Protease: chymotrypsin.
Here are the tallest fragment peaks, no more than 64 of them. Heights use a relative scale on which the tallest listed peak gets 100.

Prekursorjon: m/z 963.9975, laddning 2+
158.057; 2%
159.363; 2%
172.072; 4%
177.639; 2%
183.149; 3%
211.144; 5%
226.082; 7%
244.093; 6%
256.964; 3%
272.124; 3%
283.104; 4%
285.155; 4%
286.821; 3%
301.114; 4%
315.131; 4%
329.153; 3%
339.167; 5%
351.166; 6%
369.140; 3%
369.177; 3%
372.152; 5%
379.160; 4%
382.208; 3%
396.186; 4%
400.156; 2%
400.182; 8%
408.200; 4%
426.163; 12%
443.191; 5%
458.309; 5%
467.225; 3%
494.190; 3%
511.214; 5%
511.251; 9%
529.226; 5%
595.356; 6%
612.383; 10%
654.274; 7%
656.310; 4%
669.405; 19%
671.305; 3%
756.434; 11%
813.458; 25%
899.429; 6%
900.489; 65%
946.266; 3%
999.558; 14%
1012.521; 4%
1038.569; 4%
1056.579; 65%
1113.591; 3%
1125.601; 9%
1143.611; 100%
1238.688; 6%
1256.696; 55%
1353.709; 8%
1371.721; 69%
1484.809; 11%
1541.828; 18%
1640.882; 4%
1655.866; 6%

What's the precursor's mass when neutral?
Subtract 1.00728 from the m/z and multiply the result by 2: 1925.980 Da.

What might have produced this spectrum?
AAENGLDLSGVSGSGPGGRIL
Posterior probability: 99%

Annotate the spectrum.
y13+ (1143.611), y15+ (1371.721), y10+ (900.489), y12+ (1056.579), y14+ (1256.696), y9+ (813.458), y7+ (669.405), y17+ (1541.828), y11+ (999.558), b5-NH3+ (426.163), y8+ (756.434), y16+ (1484.809), y6+ (612.383), y13-H2O+ (1125.601), int NGLD (400.182), y15-H2O+ (1353.709), int EN-H2O (226.082), b7-NH3+ (654.274), y18+ (1655.866), y6-NH3+ (595.356), y14-H2O+ (1238.688), int EN (244.093), b5+ (443.191), int AENG (372.152), y4+ (458.309), int NG (172.072), int ENG-H2O (283.104), int NGL (285.155), int ENG (301.114), int AEN (315.131), y12-H2O+ (1038.569), b4-NH3+ (369.140), b3+ (272.124), b7+ (671.305)

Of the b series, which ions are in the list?
b3, b5 and b7.

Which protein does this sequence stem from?
Dihydrolipoyllysine-residue acetyltransferase component of pyruvate dehydrogenase complex, mitochondrial (dlat-1, Q19749), residues 230 to 250.

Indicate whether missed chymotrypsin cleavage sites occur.
Missed after L6 and L8; count 2.

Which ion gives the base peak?
Ion: y13+. m/z: 1143.611. Corresponds to the last 13 residues (SGVSGSGPGGRIL), charge 1+.